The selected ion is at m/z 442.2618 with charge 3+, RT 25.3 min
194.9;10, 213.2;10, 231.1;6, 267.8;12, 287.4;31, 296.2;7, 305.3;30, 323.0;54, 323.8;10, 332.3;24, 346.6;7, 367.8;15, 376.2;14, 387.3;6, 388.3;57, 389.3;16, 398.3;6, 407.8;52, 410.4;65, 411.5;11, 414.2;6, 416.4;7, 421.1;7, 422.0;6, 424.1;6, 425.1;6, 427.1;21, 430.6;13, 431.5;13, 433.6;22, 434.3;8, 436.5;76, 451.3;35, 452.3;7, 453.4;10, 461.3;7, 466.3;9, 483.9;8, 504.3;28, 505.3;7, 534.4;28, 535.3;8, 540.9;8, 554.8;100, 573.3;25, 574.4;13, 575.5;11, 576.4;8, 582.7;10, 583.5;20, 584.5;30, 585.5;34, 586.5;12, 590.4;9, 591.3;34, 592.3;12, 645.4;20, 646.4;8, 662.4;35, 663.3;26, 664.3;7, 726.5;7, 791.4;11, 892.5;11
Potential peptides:
* [TMTpro]-AQSAPDK[TMTpro] (99%)
Precursor mass error: -0.6 ppm
Intensity explained: 33%
Cleavages seen: 5 of 6
Protein match: Rho guanine nucleotide exchange factor 11 (ARHGEF11, O15085)
Fragment assignments: 323.0: b4-H2O++; 367.8: y4++; 376.2: b1; 434.3: y1-NH3; 436.5: precursor-H2O+++; 451.3: y1; 452.3: y1 13C; 504.3: b2; 505.3: b2 13C; 573.3: b3-H2O; 591.3: b3; 592.3: b3 13C; 645.4: y3-H2O or b4-NH3; 662.4: b4; 663.3: y3; 664.3: y3 13C

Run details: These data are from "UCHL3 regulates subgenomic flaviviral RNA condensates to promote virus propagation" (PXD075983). Taxon: Homo sapiens. The proteins underwent trypsin digestion. Spectra from Q Exactive HF, fragmentation method CID. Fragment masses are of low resolution, good to about 0.5 m/z.